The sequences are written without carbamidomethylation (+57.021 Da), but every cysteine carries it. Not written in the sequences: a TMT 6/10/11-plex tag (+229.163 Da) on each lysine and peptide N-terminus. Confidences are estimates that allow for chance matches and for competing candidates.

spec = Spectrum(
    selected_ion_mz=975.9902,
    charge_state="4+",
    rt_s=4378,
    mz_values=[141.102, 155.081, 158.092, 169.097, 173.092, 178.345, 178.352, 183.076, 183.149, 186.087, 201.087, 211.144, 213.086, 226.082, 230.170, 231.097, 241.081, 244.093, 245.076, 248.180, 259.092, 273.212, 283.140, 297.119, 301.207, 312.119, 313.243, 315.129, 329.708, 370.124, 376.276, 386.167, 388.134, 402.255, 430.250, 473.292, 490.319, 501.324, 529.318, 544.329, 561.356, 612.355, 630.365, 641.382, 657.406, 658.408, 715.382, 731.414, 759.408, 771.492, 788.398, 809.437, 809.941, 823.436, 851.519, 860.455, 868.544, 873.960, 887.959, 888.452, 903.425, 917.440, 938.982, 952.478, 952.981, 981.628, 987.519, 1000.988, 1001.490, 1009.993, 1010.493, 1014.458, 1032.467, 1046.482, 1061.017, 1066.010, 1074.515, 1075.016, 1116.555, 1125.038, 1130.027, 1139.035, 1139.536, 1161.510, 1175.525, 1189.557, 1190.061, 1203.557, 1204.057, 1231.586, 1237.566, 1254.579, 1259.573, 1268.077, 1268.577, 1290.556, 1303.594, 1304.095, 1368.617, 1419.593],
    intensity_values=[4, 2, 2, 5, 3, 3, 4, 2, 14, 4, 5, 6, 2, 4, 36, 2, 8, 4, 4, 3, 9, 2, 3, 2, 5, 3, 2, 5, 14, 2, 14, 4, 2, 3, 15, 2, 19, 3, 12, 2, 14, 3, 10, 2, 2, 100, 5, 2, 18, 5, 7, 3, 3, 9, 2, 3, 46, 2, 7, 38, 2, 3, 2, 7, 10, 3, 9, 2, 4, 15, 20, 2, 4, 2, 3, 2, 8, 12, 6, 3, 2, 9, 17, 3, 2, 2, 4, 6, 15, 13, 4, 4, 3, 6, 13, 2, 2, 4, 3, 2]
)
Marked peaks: y1 376.276; y2 490.319; y3 561.356; y4 658.408; y4++ 329.708; y5 771.492; y6 868.544; y7 981.628; b1 301.207; b2 430.250; b3 529.318; b4 630.365; b5 759.408; b6 888.452; b7 987.519; b8 1116.555; b9 1231.586; b11++ 823.436; b12++ 887.959; b13++ 952.478; b14++ 1009.993; b15++ 1074.515; b16++ 1139.035; b17++ 1203.557; b18++ 1268.077; b19++ 1303.594; y2-NH3 473.292; y3-NH3 544.329; y4-NH3 641.382; y6-NH3 851.519; b4-H2O 612.355; b14-H2O++ 1000.988; b15-NH3++ 1066.010; b16-H2O++ 1130.027; b18-NH3++ 1259.573; a1 273.212; a2 402.255; a3 501.324; a5 731.414; a6 860.455; int. PA-CO 141.102; int. NA-CO 158.092; int. PA 169.097; int. EA-CO 173.092; int. EA-H2O 183.076; int. LP-CO 183.149; int. NA 186.087; int. EA 201.087; int. LP 211.144; int. TE-H2O 213.086; int. EN-H2O 226.082; int. TE 231.097; int. EE-H2O 241.081; int. EN 244.093; int. ED 245.076; int. EE 259.092; int. PAN 283.140; int. AEN-H2O 297.119; int. AEN 315.129; int. EEE-H2O 370.124; int. AENA 386.167; int. EEE 388.134; cleaved tag 230.170; b13++ 13C 952.981; b14-H2O++ 13C 1001.490; b14++ 13C 1010.493; b15++ 13C 1075.016; b16++ 13C 1139.536; b17++ 13C 1204.057; b18++ 13C 1268.577; b19++ 13C 1304.095
Assignment: AEVTEEVEDGKEEDEEEEAENALPIPANK - 0.99
Theoretical neutral mass: 3899.9256 Da | Bonds covered: 25 of 28 | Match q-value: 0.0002 | Protein: STE20-like serine/threonine-protein kinase (Slk, O54988) | Organism: Mus musculus

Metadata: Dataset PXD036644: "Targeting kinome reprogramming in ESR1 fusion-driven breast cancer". The study covers Homo sapiens and Mus musculus. Conditions of this sample: material: patient-derived xenograft tumor; clinical group: ER-positive breast cancer; fraction: 04. Protein cleavage by trypsin. Note that the data were acquired on LTQ Orbitrap with HCD fragmentation.